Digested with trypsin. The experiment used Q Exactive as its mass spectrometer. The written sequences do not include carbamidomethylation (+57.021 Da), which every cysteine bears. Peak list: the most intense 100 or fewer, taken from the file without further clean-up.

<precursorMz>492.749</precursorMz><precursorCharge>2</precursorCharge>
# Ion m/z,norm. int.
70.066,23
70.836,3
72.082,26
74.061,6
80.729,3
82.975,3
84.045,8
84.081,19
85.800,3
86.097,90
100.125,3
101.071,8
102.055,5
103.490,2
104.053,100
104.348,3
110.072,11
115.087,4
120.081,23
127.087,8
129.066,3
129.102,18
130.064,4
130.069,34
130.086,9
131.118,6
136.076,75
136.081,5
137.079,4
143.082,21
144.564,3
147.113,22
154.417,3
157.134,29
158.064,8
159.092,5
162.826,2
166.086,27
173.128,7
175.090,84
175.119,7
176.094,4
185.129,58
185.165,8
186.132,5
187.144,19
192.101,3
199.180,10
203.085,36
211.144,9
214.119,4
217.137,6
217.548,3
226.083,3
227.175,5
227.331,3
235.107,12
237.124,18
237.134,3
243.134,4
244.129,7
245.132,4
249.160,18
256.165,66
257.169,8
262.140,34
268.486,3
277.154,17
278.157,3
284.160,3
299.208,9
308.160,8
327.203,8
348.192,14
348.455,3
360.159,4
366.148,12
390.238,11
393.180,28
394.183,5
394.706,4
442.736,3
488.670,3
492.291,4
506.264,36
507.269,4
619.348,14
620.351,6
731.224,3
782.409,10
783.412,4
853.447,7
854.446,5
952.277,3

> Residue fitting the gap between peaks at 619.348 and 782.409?
It works out to 163.061, which fits tyrosine (Y) (residue mass 163.063).

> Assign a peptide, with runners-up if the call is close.
MAYILMDK
Confidence in the match: very strong
Competing matches: none found

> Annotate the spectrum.
84.081 immonium K-NH3; 86.097 immonium L/I; 104.053 immonium M; 129.102 y1-H2O; 130.086 y1-NH3; 136.076 immonium Y; 137.079 immonium Y iso1; 147.113 y1; 175.090 a2; 176.094 a2 iso1; 199.180 int IL-CO; 203.085 b2; 217.137 int LM-CO; 227.175 int IL; 235.107 int AY; 244.129 y2-H2O; 245.132 int LM; 249.160 int YI-CO; 262.140 y2; 277.154 int YI; 278.157 int YI iso1; 348.192 int AYI; 360.159 int LMD; 366.148 b3; 390.238 int YIL; 393.180 y3; 394.183 y3 iso1; 506.264 y4; 507.269 y4 iso1; 619.348 y5; 620.351 y5 iso1; 782.409 y6; 783.412 y6 iso1; 853.447 y7; 854.446 y7 iso1

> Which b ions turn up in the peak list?
b2 and b3.

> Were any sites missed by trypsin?
No missed cleavages.

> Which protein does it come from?
Glutathione synthetase (gss, A0A8C4F825), residues 397 to 404.